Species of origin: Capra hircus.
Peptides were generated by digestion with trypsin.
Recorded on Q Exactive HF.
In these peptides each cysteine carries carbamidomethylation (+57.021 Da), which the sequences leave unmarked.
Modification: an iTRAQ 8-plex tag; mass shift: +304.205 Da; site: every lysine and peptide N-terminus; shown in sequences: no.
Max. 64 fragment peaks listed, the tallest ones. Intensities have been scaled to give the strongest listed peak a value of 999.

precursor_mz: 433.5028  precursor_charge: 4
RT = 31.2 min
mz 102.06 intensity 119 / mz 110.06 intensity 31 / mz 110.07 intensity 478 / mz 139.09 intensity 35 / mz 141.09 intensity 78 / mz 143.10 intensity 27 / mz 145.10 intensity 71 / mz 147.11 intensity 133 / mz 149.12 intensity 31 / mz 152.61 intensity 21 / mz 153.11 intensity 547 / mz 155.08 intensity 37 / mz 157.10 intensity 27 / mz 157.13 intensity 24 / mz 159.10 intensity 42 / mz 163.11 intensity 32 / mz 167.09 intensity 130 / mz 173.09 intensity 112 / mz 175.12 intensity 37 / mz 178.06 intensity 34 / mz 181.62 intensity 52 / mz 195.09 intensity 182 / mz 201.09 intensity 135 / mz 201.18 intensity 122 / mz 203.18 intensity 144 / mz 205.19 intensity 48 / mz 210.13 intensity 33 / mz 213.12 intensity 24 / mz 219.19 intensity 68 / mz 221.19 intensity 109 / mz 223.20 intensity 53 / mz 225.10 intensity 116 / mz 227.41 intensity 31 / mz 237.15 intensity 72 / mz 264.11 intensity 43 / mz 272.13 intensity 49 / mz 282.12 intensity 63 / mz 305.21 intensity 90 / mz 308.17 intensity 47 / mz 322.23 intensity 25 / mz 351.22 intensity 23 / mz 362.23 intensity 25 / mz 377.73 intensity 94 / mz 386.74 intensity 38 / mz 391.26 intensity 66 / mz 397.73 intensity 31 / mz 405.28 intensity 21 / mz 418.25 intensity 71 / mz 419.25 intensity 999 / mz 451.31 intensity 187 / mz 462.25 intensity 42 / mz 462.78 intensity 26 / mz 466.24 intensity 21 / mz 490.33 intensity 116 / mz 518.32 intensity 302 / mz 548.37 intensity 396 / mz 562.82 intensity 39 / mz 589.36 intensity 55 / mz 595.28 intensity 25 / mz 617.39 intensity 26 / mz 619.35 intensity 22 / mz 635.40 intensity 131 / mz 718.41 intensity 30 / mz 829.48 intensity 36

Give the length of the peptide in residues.
The peptide is 11 residues long.

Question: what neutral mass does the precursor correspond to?
The m/z less the proton mass (1.00728), all multiplied by 4, is 1729.982 Da.

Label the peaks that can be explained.
102.06 imm E, 110.07 imm H, 167.09 internal GH-CO, 173.09 internal AE-CO, 195.09 internal GH, 201.09 internal AE, 225.10 internal HS, 308.17 internal LGH, 377.73 y4-H2O++, 386.74 y4++, 391.26 a1+, 419.25 b1+, 451.31 y1+, 462.78 y6-H2O++, 490.33 a2+, 518.32 b2+, 548.37 y2+, 562.82 y8-H2O++, 589.36 b3+, 617.39 y3-H2O+, 635.40 y3+, 718.41 b4+, 829.48 y5+

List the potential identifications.
NVAEALGHSPK - confident, 99%